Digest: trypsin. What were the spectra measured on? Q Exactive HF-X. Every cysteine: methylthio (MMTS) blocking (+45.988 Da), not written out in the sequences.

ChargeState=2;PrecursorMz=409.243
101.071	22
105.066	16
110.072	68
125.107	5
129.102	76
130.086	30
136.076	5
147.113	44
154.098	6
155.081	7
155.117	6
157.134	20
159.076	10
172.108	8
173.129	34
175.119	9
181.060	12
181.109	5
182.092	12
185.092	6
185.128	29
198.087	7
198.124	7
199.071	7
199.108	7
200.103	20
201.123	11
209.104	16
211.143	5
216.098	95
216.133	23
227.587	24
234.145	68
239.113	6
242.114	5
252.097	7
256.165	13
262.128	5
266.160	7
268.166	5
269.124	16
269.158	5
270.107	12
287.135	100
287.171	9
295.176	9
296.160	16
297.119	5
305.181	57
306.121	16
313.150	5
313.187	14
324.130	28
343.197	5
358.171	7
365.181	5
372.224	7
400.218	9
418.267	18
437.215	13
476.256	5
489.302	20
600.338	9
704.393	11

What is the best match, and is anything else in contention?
{"ISQALASK": "99%"}

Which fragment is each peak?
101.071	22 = immonium Q
105.066	16 = ?
110.072	68 = ?
125.107	5 = ?
129.102	76 = y1-H2O
130.086	30 = y1-NH3
136.076	5 = ?
147.113	44 = y1
154.098	6 = ?
155.081	7 = ?
155.117	6 = ?
157.134	20 = ?
159.076	10 = ?
172.108	8 = ?
173.129	34 = a2
175.119	9 = ?
181.060	12 = ?
181.109	5 = ?
182.092	12 = ?
185.092	6 = ?
185.128	29 = ?
198.087	7 = ?
198.124	7 = ?
199.071	7 = ?
199.108	7 = ?
200.103	20 = ?
201.123	11 = b2
209.104	16 = ?
211.143	5 = ?
216.098	95 = ?
216.133	23 = y2-H2O
227.587	24 = ?
234.145	68 = y2
239.113	6 = ?
242.114	5 = ?
252.097	7 = ?
256.165	13 = int. ALA
262.128	5 = ?
266.160	7 = ?
268.166	5 = ?
269.124	16 = int. SQA-H2O
269.158	5 = ?
270.107	12 = ?
287.135	100 = int. SQA
287.171	9 = y3-H2O
295.176	9 = ?
296.160	16 = ?
297.119	5 = ?
305.181	57 = y3
306.121	16 = ?
313.150	5 = ?
313.187	14 = int. QAL
324.130	28 = ?
343.197	5 = int. ALAS
358.171	7 = ?
365.181	5 = ?
372.224	7 = a4
400.218	9 = b4
418.267	18 = y4
437.215	13 = ?
476.256	5 = ?
489.302	20 = y5
600.338	9 = y6-NH3
704.393	11 = y7

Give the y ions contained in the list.
y1, y2, y3, y4, y5 and y7.

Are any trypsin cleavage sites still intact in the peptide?
It has none.

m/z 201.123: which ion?
The identity of the m/z 201.123 peak is b2: the first 2 residues (IS), charge 1+.

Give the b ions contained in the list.
b2 and b4.